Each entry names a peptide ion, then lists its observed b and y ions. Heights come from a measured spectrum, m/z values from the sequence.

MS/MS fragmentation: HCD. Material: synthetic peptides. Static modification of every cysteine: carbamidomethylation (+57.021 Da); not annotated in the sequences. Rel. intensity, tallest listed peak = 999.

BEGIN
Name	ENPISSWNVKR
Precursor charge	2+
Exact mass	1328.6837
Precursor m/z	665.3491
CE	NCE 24
Peak: 175.119 / 50 y_1; Peak: 244.093 / 100 b_2
Peak: 303.214 / 20 y_2; Peak: 341.146 / 50 b_3
Peak: 438.738 / 10 y_7^2; Peak: 454.230 / 60 b_4
Peak: 516.325 / 30 y_4; Peak: 541.262 / 10 b_5
Peak: 543.806 / 999 y_9^2; Peak: 600.828 / 80 y_10^2
Peak: 702.405 / 50 y_5; Peak: 789.437 / 150 y_6
Peak: 876.469 / 360 y_7; Peak: 989.553 / 50 y_8
Peak: 1086.605 / 170 y_9
END

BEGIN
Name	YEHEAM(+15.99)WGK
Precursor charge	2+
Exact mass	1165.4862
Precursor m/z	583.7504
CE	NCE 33
Peak: 147.113 / 370 y_1; Peak: 204.134 / 490 y_2
Peak: 293.113 / 140 b_2; Peak: 390.214 / 380 y_3
Peak: 430.172 / 390 b_3; Peak: 437.697 / 999 y_7^2
Peak: 502.219 / 110 y_8^2; Peak: 537.249 / 110 y_4
Peak: 559.215 / 200 b_4; Peak: 608.286 / 340 y_5
Peak: 630.252 / 190 b_5; Peak: 737.329 / 490 y_6
Peak: 777.287 / 150 b_6; Peak: 874.388 / 370 y_7
Peak: 1003.430 / 50 y_8
END

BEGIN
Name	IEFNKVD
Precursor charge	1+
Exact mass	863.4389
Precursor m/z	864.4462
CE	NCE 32
Peak: 243.134 / 749 b_2; Peak: 361.208 / 480 y_3
Peak: 475.251 / 160 y_4; Peak: 504.245 / 250 b_4
Peak: 622.320 / 240 y_5; Peak: 632.340 / 320 b_5
Peak: 731.409 / 999 b_6
END

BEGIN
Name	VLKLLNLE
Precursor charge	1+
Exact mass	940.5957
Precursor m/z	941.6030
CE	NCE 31
Peak: 213.160 / 100 b_2; Peak: 261.145 / 40 y_2
Peak: 341.255 / 240 b_3; Peak: 375.187 / 50 y_3
Peak: 454.339 / 999 b_4; Peak: 567.423 / 549 b_5
Peak: 601.356 / 50 y_5; Peak: 681.466 / 240 b_6
Peak: 729.451 / 260 y_6; Peak: 794.550 / 340 b_7
Peak: 842.535 / 50 y_7
END

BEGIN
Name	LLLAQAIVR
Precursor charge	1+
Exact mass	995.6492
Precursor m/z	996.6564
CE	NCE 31
Peak: 175.119 / 979 y_1; Peak: 227.175 / 250 b_2
Peak: 274.187 / 130 y_2; Peak: 340.259 / 300 b_3
Peak: 387.271 / 100 y_3; Peak: 411.297 / 290 b_4
Peak: 458.309 / 130 y_4; Peak: 539.355 / 220 b_5
Peak: 610.392 / 999 b_6; Peak: 723.476 / 360 b_7
Peak: 822.545 / 120 b_8
END

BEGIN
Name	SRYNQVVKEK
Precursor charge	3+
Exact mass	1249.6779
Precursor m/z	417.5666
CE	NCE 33
Peak: 147.113 / 709 y_1; Peak: 244.140 / 400 b_2
Peak: 252.163 / 100 y_4^2; Peak: 261.127 / 250 b_4^2
Peak: 276.155 / 609 y_2; Peak: 325.156 / 150 b_5^2
Peak: 404.250 / 609 y_3; Peak: 407.204 / 290 b_3
Peak: 424.225 / 90 b_7^2; Peak: 503.319 / 999 y_4
Peak: 521.247 / 969 b_4; Peak: 602.387 / 270 y_5
Peak: 649.305 / 999 b_5; Peak: 748.374 / 190 b_6
Peak: 847.442 / 80 b_7
END

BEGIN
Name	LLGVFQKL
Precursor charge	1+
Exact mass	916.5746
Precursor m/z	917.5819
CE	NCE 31
Peak: 227.175 / 470 b_2; Peak: 260.197 / 869 y_2
Peak: 284.197 / 999 b_3; Peak: 383.265 / 689 b_4
Peak: 388.255 / 390 y_3; Peak: 530.334 / 360 b_5
Peak: 535.324 / 909 y_4; Peak: 634.392 / 90 y_5
Peak: 658.392 / 250 b_6; Peak: 691.414 / 450 y_6
Peak: 786.487 / 230 b_7; Peak: 804.498 / 270 y_7
END

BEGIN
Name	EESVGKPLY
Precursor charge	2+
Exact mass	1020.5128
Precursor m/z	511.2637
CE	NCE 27
Peak: 182.081 / 270 y_1; Peak: 259.092 / 170 b_2
Peak: 295.165 / 30 y_2; Peak: 338.705 / 50 y_6^2
Peak: 346.124 / 40 b_3; Peak: 382.221 / 40 y_7^2
Peak: 392.218 / 430 y_3; Peak: 520.313 / 60 y_4
Peak: 577.334 / 999 y_5; Peak: 676.403 / 150 y_6
Peak: 763.435 / 400 y_7; Peak: 840.446 / 30 b_8
Peak: 892.477 / 10 y_8
END

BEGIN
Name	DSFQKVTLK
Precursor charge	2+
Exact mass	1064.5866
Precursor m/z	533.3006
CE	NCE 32
Peak: 147.113 / 999 y_1; Peak: 203.066 / 340 b_2
Peak: 260.197 / 360 y_2; Peak: 350.135 / 120 b_3
Peak: 358.737 / 70 y_6^2; Peak: 361.245 / 549 y_3
Peak: 403.706 / 40 b_7^2; Peak: 432.271 / 859 y_7^2
Peak: 460.313 / 440 y_4; Peak: 475.787 / 949 y_8^2
Peak: 478.193 / 160 b_4; Peak: 588.408 / 759 y_5
Peak: 606.288 / 70 b_5; Peak: 705.357 / 260 b_6
Peak: 716.466 / 659 y_6; Peak: 806.404 / 260 b_7
Peak: 863.535 / 350 y_7; Peak: 919.488 / 90 b_8
Peak: 950.567 / 20 y_8
END

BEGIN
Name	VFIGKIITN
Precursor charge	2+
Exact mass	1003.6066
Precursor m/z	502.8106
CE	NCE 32
Peak: 247.144 / 779 b_2; Peak: 347.193 / 80 y_3
Peak: 360.228 / 20 b_3; Peak: 379.742 / 30 y_7^2
Peak: 460.277 / 60 y_4; Peak: 545.345 / 30 b_5
Peak: 588.372 / 90 y_5; Peak: 645.393 / 839 y_6
Peak: 658.429 / 40 b_6; Peak: 758.477 / 999 y_7
Peak: 905.545 / 180 y_8
END